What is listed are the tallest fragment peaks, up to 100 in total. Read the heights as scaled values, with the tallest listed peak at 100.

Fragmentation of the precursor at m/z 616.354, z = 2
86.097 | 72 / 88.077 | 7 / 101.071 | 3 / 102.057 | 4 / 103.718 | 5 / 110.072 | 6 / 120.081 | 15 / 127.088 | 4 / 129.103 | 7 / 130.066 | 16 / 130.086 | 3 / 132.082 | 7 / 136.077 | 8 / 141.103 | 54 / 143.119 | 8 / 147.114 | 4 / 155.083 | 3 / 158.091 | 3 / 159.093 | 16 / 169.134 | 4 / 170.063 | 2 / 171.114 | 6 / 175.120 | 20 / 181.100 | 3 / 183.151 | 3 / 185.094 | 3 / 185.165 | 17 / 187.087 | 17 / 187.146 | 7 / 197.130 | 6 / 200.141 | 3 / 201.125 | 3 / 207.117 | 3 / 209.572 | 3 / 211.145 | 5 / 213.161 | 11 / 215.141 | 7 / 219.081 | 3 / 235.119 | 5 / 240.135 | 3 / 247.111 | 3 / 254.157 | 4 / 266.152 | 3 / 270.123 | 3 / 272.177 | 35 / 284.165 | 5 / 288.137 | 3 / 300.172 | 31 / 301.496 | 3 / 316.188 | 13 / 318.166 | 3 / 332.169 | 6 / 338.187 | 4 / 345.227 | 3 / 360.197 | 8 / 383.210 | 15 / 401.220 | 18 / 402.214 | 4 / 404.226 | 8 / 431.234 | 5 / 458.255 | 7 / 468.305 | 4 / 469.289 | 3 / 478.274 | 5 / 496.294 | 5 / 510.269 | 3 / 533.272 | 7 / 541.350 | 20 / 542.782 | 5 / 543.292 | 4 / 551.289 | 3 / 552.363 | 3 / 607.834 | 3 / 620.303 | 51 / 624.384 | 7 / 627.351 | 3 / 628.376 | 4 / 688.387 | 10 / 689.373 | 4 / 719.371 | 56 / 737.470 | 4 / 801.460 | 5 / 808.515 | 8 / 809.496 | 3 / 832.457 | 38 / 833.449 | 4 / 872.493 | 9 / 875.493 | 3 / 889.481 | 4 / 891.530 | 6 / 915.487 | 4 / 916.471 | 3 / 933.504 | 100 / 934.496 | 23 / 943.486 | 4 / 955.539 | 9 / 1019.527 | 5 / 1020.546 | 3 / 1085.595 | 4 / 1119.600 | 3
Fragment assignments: 175.120 -> y1 +R | 345.227 -> y3 +GL | 541.350 -> y5 +PV | 688.387 -> y6 +M[Oxidation] | 801.460 -> y7 +L | 872.493 -> y8 +A | 1019.527 -> y9 +M[Oxidation] | 510.269 -> y9 2+ | 213.161 -> b2 +LV | 360.197 -> b3 +M[Oxidation] | 431.234 -> b4 +A | 158.091 -> y1-NH3 | 624.384 -> y6-CH4SO | 737.470 -> y7-CH4SO | 955.539 -> y9-CH4SO | 478.274 -> y9-CH4SO 2+ | 551.289 -> y10-NH3 2+ | 185.165 -> a2 | 607.834 -> prec-NH3 2+ | 86.097 -> Imm-L/I
Top hit: LVM[Oxidation]ALM[Oxidation]PVGLR
Probability correct: 99%
Chemical formula: C54H98N14O14S2 | Intensity explained: 22% | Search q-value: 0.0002 | From protein: Sodium/glucose cotransporter 4 (SLC5A9, Q2M3M2) | Protein positions: 373-383 | Order not fixed by the main ion series: L1-V2, P7-V8, G9-L10
Likely interfering peptide: LWTLVSEQTR/2 at m/z 616.84, with 300.172 -> b2 | 401.220 -> b3 | 404.226 -> y3 | 533.272 -> y4 | 620.303 -> y5 | 719.371 -> y6 | 832.457 -> y7 | 933.504 -> y8

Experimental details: This sample is of Homo sapiens origin. Sample details: material: kidney biopsy, formalin-fixed paraffin-embedded; clinical group: focal segmental glomerulosclerosis (children). Digestion enzyme: trypsin. Peptides were fragmented with HCD and the spectra were recorded on Q Exactive HF.